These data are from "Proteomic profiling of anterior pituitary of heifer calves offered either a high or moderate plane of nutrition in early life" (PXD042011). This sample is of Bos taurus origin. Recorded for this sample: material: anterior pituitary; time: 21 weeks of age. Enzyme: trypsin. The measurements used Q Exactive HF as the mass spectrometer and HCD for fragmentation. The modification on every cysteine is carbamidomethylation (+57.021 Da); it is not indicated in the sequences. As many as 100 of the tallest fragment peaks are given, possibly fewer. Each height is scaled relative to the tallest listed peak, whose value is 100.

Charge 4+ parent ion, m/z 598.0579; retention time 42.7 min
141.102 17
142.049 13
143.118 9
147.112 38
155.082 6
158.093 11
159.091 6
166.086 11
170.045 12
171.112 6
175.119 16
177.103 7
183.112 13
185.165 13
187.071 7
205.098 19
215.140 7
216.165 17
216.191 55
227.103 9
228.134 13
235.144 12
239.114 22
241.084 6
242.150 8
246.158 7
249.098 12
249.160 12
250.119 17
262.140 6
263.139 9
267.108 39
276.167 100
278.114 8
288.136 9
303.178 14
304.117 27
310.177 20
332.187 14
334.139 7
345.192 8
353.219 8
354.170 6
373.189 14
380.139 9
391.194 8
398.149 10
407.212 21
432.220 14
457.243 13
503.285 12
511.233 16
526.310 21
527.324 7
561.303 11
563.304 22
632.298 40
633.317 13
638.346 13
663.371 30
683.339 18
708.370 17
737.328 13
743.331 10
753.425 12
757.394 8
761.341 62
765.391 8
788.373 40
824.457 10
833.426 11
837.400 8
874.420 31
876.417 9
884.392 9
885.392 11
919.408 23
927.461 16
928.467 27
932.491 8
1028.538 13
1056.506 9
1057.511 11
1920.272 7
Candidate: INGLENRVEVGKDQEFAVDTR, 90%
Formula: C101H165N31O36 | Error: -0.4 ppm | Intensity explained: 15% | Order taken from the database: I1-N2, G3-V10, G11-E15, A17-V18
Ion assignments: {"175.119": "y1", "276.167": "y2", "391.194": "y3", "561.303": "y5", "708.370": "y6", "633.317": "y11++", "228.134": "b2", "158.093": "y1-NH3", "373.189": "y3-H2O"}
Apparently also in the isolation window: HEMLPEFYK, 2+, precursor 597.29. Ions: y1 147.112, b2 267.108, y2 310.177, b3 398.149, y3 457.243, b4 511.233, y5 683.339, b6 737.328, y7 927.461, y8 1056.506